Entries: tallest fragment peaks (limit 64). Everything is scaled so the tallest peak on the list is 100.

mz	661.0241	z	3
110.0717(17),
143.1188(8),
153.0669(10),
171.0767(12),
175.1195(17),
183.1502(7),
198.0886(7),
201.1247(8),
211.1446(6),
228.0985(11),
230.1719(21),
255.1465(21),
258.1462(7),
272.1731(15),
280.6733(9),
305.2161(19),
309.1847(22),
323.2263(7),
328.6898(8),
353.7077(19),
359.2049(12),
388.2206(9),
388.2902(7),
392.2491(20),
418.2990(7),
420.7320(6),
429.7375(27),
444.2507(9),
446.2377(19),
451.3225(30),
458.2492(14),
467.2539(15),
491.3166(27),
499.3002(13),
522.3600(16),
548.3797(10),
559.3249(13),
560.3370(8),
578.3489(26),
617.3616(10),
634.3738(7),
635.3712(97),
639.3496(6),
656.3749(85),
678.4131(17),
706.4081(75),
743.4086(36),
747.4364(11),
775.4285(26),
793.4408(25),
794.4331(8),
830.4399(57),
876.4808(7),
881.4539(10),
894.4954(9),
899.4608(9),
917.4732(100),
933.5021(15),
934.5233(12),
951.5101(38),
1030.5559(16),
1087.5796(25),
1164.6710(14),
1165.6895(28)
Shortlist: {"(tmtpro)-SVSGASTGLSSSPLSSPR": 0.99}
Modifications: a TMTpro tag on the N-terminus
Monoisotopic mass: 1980.0448 Da
Precursor error: +2.8 ppm
Intensity explained: 69%
Protein match: Serine/threonine-protein kinase BRSK1 (Brsk1, Q5RJI5)
Location: 432-449
Peak labels: 175.1195 (y1); 183.1502 (internal-PL-CO); 201.1247 (internal-LS); 211.1446 (internal-PL); 255.1465 (y2-NH3); 258.1462 (internal-GLS); 272.1731 (y2); 305.2161 (tag ion); 328.6898 (y6^2); 359.2049 (y3); 392.2491 (b1); 446.2377 (y4); 491.3166 (b2); 559.3249 (y5); 560.3370 (b3-H2O); 578.3489 (b3); 617.3616 (b4-H2O); 635.3712 (b4); 639.3496 (y6-NH3); 656.3749 (y6); 678.4131 (a5); 706.4081 (b5); 743.4086 (y7); 775.4285 (b6-H2O); 793.4408 (b6); 830.4399 (y8); 876.4808 (b7-H2O); 894.4954 (b7); 899.4608 (y9-H2O); 917.4732 (y9); 933.5021 (b8-H2O); 951.5101 (b8); 1030.5559 (y10); 1087.5796 (y11)

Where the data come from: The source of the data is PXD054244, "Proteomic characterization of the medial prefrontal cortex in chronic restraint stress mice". Sampled organism(s): Mus musculus. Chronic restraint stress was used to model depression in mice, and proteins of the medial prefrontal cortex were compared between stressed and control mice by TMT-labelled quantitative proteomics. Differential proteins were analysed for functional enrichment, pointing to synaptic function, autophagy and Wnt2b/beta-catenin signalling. Recorded for this sample: material: medial prefrontal cortex. Enzyme: trypsin. Acquisition instrument: Orbitrap Fusion Lumos.